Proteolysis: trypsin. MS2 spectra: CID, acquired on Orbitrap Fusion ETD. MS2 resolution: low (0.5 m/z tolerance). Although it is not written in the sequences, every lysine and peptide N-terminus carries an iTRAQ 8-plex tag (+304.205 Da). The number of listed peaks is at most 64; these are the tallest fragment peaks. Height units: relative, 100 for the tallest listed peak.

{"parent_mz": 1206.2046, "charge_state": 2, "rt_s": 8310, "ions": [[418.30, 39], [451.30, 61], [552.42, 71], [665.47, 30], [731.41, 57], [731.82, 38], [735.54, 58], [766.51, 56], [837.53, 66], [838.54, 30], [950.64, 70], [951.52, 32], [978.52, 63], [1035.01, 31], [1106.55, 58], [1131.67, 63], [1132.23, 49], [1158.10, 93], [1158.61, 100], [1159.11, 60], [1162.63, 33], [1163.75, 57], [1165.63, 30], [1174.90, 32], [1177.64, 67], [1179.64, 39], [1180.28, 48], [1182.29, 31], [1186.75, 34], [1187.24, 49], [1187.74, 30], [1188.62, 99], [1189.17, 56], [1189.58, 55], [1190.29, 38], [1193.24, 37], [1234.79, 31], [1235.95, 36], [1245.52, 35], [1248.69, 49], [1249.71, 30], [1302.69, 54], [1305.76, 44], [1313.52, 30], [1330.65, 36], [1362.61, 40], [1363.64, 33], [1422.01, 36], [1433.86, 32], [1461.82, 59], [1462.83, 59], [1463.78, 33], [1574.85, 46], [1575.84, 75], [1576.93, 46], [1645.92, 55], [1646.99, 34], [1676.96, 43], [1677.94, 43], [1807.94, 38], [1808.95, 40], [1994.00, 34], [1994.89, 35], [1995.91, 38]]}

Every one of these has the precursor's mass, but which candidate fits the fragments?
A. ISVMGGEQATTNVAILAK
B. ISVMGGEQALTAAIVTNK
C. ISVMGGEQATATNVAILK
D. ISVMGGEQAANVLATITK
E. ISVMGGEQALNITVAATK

Option: D; peptide: ISVMGGEQAANVLATITK. b and y ions that find a matching peak: 13 for A, 15 for B, 13 for C, 23 for D and 14 for E.

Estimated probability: 0.90
Annotation:
418.30 b1
451.30 y1
552.42 y2
665.47 y3
735.54 b4
766.51 y4
837.53 y5
838.54 y5 M+1
950.64 y6
951.52 y6 M+1
978.52 b7
1106.55 b8
1163.75 y8
1177.64 b9
1234.79 y9
1248.69 b10
1249.71 b10 M+1
1305.76 y10
1433.86 y11
1461.82 b12
1462.83 b12 M+1
1574.85 b13
1645.92 b14
1646.99 b14 M+1
1676.96 y14
1677.94 y14 M+1
1807.94 y15
1808.95 y15 M+1
1994.00 y17
1994.89 y17 M+1